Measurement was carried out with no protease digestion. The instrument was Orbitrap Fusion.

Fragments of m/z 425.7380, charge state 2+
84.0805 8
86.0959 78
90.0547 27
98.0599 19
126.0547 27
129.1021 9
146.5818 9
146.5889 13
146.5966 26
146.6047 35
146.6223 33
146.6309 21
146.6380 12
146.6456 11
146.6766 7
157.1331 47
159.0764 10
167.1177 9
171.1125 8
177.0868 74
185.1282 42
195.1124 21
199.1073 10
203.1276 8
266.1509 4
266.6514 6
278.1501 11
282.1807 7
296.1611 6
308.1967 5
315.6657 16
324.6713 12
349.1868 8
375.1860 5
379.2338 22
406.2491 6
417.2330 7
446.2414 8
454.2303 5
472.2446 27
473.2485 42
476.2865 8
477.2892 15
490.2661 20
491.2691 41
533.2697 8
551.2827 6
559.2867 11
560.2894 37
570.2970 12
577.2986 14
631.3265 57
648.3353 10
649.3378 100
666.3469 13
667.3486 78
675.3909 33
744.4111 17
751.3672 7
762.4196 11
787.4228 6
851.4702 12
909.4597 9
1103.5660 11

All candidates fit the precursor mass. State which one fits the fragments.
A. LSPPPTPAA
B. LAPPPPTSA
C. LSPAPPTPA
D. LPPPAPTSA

Answer: B, LAPPPPTSA. Counting the matched b and y ions gives 1 for A, 9 for B, 1 for C and 5 for D.

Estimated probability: 99%
Ions assigned: immonium L/I = 86.0959, y1 = 90.0547, a2 = 157.1331, y2-H2O = 159.0764, b2-H2O = 167.1177, y2 = 177.0868, b2 = 185.1282, int. APP = 266.1509, int. PPT-H2O = 278.1501, b3 = 282.1807, int. PPT = 296.1611, y4 = 375.1860, b4 = 379.2338, y5-H2O = 454.2303, y5 = 472.2446, b5 = 476.2865, int. PPPPT = 490.2661, y6-H2O = 551.2827, int. PPPPTS = 577.2986, y7-H2O = 648.3353, y7 = 666.3469